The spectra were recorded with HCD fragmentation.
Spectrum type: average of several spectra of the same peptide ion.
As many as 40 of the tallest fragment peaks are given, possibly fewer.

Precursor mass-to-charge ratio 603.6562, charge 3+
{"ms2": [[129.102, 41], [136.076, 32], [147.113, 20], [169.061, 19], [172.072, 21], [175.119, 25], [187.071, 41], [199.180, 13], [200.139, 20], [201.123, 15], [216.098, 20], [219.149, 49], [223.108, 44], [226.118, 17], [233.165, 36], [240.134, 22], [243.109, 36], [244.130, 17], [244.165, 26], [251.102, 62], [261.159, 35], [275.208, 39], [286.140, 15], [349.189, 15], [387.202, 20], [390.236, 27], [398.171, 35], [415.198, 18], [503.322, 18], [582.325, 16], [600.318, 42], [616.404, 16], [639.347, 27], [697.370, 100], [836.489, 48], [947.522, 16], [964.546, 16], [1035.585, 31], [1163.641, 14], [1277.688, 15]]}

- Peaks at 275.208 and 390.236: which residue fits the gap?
  That is a gap of 115.028, so it matches aspartate (D) (residue mass 115.027).

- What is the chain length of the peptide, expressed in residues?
  17 amino acid residues.

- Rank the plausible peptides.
  EGVFVNGAAQGYLIDKK - 99%

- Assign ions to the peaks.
  129.10 = y1-H2O | 136.08 = imm Y | 147.11 = y1 | 169.06 = b2-H2O | 187.07 = b2 | 243.11 = int NGA | 275.21 = y2 | 286.14 = b3 | 390.24 = y3 | 415.20 = b4-H2O | 503.32 = y4 | 582.33 = y11^2+ | 616.40 = y5 | 639.35 = y12^2+ | 836.49 = y7 | 947.52 = y8-NH3 | 964.55 = y8 | 1035.59 = y9 | 1163.64 = y11 | 1277.69 = y12

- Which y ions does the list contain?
  y1, y2, y3, y4, y5, y7, y8, y9, y11 and y12.